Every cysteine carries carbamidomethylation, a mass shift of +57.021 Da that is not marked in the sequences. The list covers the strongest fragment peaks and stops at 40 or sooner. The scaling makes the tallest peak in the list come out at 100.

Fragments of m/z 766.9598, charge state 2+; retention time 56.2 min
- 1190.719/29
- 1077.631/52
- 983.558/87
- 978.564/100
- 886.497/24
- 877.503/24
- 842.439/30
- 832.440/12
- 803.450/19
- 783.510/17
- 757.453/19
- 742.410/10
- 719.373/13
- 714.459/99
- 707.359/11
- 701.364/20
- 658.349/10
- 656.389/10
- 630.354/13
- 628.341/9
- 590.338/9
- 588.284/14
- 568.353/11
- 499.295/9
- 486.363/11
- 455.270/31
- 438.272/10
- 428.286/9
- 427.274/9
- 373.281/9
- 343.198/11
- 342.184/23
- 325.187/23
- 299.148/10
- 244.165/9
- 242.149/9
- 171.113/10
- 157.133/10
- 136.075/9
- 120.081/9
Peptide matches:
1) LGATLVTYPMLLIK	99%
Mods: none
Calculated monoisotopic mass: 1531.9048 Da
Error: +0.2 ppm
Intensity explained: 53%
Backbone bonds with an ion: 9 of 13
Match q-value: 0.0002
Observed mass: 1531.905 Da
Residues whose order the peaks leave open: L1-G2, P9-M10, L12-K14
Assignments: 136.075 is Y immonium, 171.113 is b2, 242.149 is b3, 325.187 is b4-H2O, 342.184 is internal PML, 343.198 is b4, 373.281 is y3, 438.272 is b5-H2O, 455.270 is internal PMLL, 486.363 is y4, 568.353 is internal PMLLI, 656.389 is b7, 714.459 is y6, 978.564 is y8, 1077.631 is y9, 1190.719 is y10

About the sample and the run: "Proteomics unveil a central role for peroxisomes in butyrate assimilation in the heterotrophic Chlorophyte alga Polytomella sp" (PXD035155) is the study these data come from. Sampled organism(s): Polytomella sp. SAG 198.80. Experimental condition: strain: SAG 198.80; material: cells; medium: HBP medium with butyrate (1 gC/L); time: exponential growth phase. Proteolysis was carried out with trypsin. Measurements were performed with Q Exactive HF as the instrument.